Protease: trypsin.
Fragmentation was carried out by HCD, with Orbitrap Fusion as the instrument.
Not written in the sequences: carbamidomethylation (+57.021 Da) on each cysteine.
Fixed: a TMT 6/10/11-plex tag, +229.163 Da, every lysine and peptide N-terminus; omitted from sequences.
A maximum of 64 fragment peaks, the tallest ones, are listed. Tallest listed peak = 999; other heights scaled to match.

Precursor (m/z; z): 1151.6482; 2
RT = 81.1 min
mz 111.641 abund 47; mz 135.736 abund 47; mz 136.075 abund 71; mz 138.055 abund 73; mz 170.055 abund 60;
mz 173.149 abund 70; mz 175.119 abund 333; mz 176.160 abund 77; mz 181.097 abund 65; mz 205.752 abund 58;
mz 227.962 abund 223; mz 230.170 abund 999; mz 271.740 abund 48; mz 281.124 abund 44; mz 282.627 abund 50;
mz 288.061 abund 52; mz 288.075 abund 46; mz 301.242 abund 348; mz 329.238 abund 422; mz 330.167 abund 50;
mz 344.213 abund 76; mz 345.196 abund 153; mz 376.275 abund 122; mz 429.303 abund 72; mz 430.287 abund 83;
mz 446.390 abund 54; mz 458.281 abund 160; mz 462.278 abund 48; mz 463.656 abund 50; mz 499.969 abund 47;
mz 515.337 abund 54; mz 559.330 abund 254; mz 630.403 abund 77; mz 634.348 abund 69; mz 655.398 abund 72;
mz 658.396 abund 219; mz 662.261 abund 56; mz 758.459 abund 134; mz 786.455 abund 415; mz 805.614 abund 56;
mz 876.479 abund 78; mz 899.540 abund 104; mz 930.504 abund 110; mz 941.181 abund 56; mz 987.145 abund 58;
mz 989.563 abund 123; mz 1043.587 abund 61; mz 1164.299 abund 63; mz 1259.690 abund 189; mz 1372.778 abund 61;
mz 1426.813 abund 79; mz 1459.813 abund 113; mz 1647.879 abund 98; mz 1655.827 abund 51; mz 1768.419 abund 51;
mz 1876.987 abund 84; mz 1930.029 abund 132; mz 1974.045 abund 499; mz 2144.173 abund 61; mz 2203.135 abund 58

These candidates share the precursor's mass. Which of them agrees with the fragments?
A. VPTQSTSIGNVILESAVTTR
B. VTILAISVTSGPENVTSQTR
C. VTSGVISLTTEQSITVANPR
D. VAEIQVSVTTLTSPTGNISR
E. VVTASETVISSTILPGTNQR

A
Matched fragment ions of the b and y series: 15 for A, 4 for B, 4 for C, 3 for D and 3 for E.

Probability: 0.99
Fragment ions: 230.170 -> intact tag; 1974.045 -> y19+; 329.238 -> b1+; 301.242 -> a1+; 175.119 -> y1+; 1259.690 -> y12+; 989.563 -> y9+; 1459.813 -> y14+; 930.504 -> b7+; 1647.879 -> y16+; 1876.987 -> y18+; 1426.813 -> b12+; 876.479 -> y8+; 655.398 -> b4+; 634.348 -> y6+; 1043.587 -> b8+; 1372.778 -> y13+; 330.167 -> int. LES